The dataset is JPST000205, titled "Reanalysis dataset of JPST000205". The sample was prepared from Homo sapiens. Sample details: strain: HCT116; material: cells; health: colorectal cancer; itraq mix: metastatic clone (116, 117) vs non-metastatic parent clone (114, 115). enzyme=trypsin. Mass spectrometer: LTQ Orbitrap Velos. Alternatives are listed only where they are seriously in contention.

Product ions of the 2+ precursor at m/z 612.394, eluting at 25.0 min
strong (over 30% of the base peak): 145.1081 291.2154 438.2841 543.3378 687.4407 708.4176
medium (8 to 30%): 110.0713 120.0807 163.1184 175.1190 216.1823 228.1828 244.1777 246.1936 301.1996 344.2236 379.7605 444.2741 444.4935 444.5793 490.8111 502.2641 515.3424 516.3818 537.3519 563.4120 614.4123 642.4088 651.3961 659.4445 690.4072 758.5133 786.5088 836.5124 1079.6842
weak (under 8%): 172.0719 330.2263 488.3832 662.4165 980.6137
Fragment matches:
* 120.08 = Imm-F
* 145.11 = intact tag
* 172.07 = internal GN
* 216.18 = a1
* 244.18 = b1
* 291.22 = y1
* 330.23 = internal K(+144.10)G
* 344.22 = b4++
* 438.28 = y2
* 444.27 = internal K(+144.10)GN
* 488.38 = a2
* 490.81 = y6++
* 537.35 = y3
* 543.34 = internal K(+144.10)GNV
* 651.40 = y4
* 659.44 = a4
* 687.44 = b4
* 708.42 = y5
* 758.51 = a5
* 786.51 = b5
* 980.61 = y6
Plausible peptides: {"(+144.10)-VK(+144.10)GNVFK(+144.10)": 0.99}
Mods: an iTRAQ 4-plex tag on the N-terminus, an iTRAQ 4-plex tag on K2 and an iTRAQ 4-plex tag on K7
Monoisotopic mass: 1222.7763 Da
Intensity explained: 67%
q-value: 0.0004
Protein match: Large ribosomal subunit protein eL19 (RPL19, P84098)
Protein positions: 127-133
Observed mass: 1222.773 Da
Residues the ladder does not order: none